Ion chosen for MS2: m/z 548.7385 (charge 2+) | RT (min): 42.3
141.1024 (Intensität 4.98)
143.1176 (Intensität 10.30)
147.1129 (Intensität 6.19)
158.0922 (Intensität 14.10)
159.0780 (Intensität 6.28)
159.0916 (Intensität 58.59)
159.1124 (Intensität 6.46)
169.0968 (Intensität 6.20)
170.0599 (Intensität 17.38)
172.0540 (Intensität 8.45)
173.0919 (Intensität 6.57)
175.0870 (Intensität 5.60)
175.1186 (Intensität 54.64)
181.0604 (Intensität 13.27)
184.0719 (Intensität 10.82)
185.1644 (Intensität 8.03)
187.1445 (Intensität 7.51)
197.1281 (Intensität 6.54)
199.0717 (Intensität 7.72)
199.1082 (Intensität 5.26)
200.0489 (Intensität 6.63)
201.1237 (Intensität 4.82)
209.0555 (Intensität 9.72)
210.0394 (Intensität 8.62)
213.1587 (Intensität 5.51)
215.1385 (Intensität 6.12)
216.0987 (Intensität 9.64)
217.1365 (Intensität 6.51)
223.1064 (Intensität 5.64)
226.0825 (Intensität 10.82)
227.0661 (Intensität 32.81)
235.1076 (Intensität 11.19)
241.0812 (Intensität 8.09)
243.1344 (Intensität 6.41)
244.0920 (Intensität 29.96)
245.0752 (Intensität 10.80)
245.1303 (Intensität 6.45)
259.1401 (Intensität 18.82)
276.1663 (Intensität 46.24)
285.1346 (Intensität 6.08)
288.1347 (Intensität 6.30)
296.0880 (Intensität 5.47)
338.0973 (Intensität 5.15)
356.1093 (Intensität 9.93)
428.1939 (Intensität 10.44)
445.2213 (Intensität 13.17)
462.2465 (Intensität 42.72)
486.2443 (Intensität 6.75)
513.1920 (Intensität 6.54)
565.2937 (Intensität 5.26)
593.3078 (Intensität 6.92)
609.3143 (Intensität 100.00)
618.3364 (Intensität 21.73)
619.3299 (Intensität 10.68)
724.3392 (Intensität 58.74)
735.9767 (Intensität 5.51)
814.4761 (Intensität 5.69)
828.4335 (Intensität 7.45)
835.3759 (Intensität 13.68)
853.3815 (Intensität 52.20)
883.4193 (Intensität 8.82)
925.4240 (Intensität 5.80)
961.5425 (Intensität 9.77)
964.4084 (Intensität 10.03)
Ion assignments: 158.0922 [y1-NH3+], 159.0916 [imm W], 175.1186 [y1+], 216.0987 [a2+], 226.0825 [b2-H2O+], 227.0661 [b2-NH3+], 244.0920 [b2+], 245.0752 [int. ED], 259.1401 [y2-NH3+], 276.1663 [y2+], 288.1347 [int. WT], 356.1093 [b3-NH3+], 445.2213 [y3-NH3+], 462.2465 [y3+], 609.3143 [y4+], 724.3392 [y5+], 835.3759 [y6-H2O+], 853.3815 [y6+], 964.4084 [y7-NH3+]
Best hit: DQEDFWTR (confident)
Modifications: none
Formula: C48H65N13O17
Theoretical neutral mass: 1095.4621 Da
Backbone bonds with an ion: 6 of 7
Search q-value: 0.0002
Source protein: Amino-acid permease inda1 (MMYC01_206330, A0A175W048)
Observed mass: 1095.462 Da
Order taken from the database: D1-Q2

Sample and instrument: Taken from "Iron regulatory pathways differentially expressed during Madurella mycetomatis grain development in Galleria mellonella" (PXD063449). The biological material was derived from Madurella mycetomatis. The sample: strain: MM55; material: mycelia; treatment: iron limitation; time: 7 days; medium: iron-deplete yeast nitrogen base with glucose and glutamine, pH 6.5; extract: SDS lysate, FASP tryptic digest. Proteins were subjected to digestion with trypsin. Recorded with HCD fragmentation (instrument: Q Exactive).